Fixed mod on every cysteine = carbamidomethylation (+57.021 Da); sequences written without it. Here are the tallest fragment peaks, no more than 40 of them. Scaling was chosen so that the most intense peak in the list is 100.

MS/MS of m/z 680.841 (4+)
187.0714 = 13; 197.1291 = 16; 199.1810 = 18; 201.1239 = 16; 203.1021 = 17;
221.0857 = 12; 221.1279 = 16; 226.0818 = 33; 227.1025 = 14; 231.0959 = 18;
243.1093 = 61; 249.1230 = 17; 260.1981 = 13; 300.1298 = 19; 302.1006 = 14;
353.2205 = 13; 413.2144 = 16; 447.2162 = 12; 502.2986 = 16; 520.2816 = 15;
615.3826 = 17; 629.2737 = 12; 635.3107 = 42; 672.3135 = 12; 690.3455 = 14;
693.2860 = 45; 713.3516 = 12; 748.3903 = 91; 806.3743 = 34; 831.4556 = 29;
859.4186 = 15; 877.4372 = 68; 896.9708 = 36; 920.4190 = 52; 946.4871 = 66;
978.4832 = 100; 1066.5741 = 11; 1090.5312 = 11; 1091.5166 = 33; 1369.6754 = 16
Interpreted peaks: [(260.1981, "y2 +LK"), (520.2816, "y4 +EM"), (635.3107, "y5 +D"), (748.3903, "y6 +I"), (877.4372, "y7 +E"), (978.4832, "y8 +T"), (243.1093, "b2 +NQ"), (300.1298, "b3 +G"), (413.2144, "b4 +L"), (859.4186, "y7-18"), (226.0818, "b2-17"), (806.3743, "b14-18^2"), (201.1239, "internal-SL"), (203.1021, "internal-TE-28"), (227.1025, "internal-PE"), (231.0959, "internal-TE")]
Best hit: NQGLFFPHDLPEFSLTEIDEMLK, 0.90
Modified residues: none; Explained intensity: 53%; Bond coverage: 9 of 22; Protein: Threonine synthase (thrC, P00934); Residues: 26-48; Taxon: Escherichia coli; Neutral mass: 2719.335 Da

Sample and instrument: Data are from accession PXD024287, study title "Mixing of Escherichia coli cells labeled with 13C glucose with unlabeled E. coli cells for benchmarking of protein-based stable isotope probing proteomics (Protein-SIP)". This sample is of Escherichia coli origin. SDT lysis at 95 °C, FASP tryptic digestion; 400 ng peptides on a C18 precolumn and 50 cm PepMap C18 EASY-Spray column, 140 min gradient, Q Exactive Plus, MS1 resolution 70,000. Sample details: strain: K-12; material: cell pellet; medium: M9 minimal medium with glucose. Protease for the digest: trypsin. Spectra from Q Exactive Plus, fragmentation method HCD.